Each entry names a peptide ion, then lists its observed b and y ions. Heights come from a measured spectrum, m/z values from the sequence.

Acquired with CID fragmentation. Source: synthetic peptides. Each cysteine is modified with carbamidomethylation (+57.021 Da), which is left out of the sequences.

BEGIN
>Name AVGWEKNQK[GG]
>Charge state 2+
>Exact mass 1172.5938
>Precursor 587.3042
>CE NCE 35
ProductMz, Int., assignment
171.113, 20, b2
228.134, 30, b3
261.156, 150, y1
316.180, 10, y4++
380.701, 20, y5++
389.214, 50, y2
393.201, 20, b7++
414.214, 110, b4
457.230, 40, b8++
473.741, 160, y6++
502.251, 999, y7++
503.257, 290, y3
543.256, 210, b5
551.786, 150, y8++
631.352, 240, y4
671.351, 60, b6
760.395, 360, y5
785.394, 70, b7
913.453, 180, b8
946.474, 40, y6
1003.496, 210, y7
END

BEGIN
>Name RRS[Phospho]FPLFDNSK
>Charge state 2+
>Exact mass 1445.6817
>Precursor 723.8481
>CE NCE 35
ProductMz, Int., assignment
234.145, 50, y2
305.645, 20, y5++
313.210, 260, b2
348.188, 529, y3
410.714, 70, y7++
419.210, 50, b6++
463.215, 230, y4
480.208, 100, b3
484.248, 10, y8++
492.744, 100, b7++
550.258, 380, b8++
567.747, 150, y9++
607.279, 240, b9++
610.283, 999, y5
627.276, 410, b4
645.798, 100, y10++
650.795, 410, b10++
820.420, 250, y7
837.413, 190, b6
967.488, 190, y8
984.482, 180, b7
1099.508, 639, b8
1134.487, 70, y9
1213.551, 30, b9
1290.588, 20, y10
1300.583, 50, b10
END

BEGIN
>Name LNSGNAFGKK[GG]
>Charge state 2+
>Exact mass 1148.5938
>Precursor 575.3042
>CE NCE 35
ProductMz, Int., assignment
228.134, 260, b2
261.156, 380, y1
315.166, 160, b3
332.692, 20, y5++
372.188, 90, b4
389.251, 160, y2
389.714, 50, y6++
418.225, 30, y7++
445.230, 220, b9++
446.272, 999, y3
461.741, 260, y8++
486.231, 210, b5
518.762, 679, y9++
557.268, 739, b6
593.341, 859, y4
664.378, 420, y5
704.336, 160, b7
761.358, 150, b8
778.421, 200, y6
835.442, 260, y7
889.453, 290, b9
922.474, 769, y8
1036.517, 30, y9
END

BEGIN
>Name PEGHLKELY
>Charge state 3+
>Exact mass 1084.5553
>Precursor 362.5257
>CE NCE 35
ProductMz, Int., assignment
182.081, 410, y1
211.095, 110, b4++
227.103, 30, b2
267.637, 10, b5++
284.124, 10, b3
295.165, 20, y2
331.685, 60, b6++
333.197, 110, y5++
396.206, 110, b7++
401.727, 10, y6++
421.183, 180, b4
430.237, 140, y7++
452.748, 999, b8++
494.759, 170, y8++
534.267, 90, b5
552.303, 80, y4
662.362, 20, b6
665.387, 60, y5
791.405, 10, b7
END

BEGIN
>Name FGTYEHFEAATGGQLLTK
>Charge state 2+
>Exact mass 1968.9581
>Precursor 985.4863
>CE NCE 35
ProductMz, Int., assignment
306.145, 25, b3
361.245, 76, y3
469.208, 63, b4
474.329, 126, y4
541.733, 51, b9++
544.801, 25, y11++
577.251, 38, b10++
598.251, 38, b5
602.387, 63, y5
618.335, 25, y12++
627.775, 51, b11++
656.286, 13, b12++
659.409, 126, y6
684.796, 63, b13++
686.865, 240, y13++
716.430, 455, y7
735.310, 506, b6
748.826, 126, b14++
751.386, 76, y14++
805.368, 101, b15++
817.478, 594, y8
832.918, 202, y15++
861.910, 152, b16++
882.378, 658, b7
883.441, 266, y16++
888.515, 721, y9
911.952, 278, y17++
959.552, 835, y10
1011.421, 367, b8
1082.458, 519, b9
1088.595, 923, y11
1153.495, 619, b10
1235.663, 999, y12
1254.543, 354, b11
1311.564, 152, b12
1368.585, 101, b13
1372.722, 860, y13
1496.644, 202, b14
1501.765, 240, y14
1609.728, 291, b15
1664.828, 25, y15
1722.812, 291, b16
1822.897, 25, y17
1823.860, 76, b17
END

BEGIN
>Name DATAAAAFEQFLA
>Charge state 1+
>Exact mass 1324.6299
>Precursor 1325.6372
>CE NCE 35
ProductMz, Int., assignment
572.267, 30, b7
719.336, 50, b8
754.377, 30, y6
825.414, 10, y7
848.378, 60, b9
896.451, 30, y8
976.437, 110, b10
1123.505, 599, b11
1139.573, 20, y11
1236.589, 999, b12
END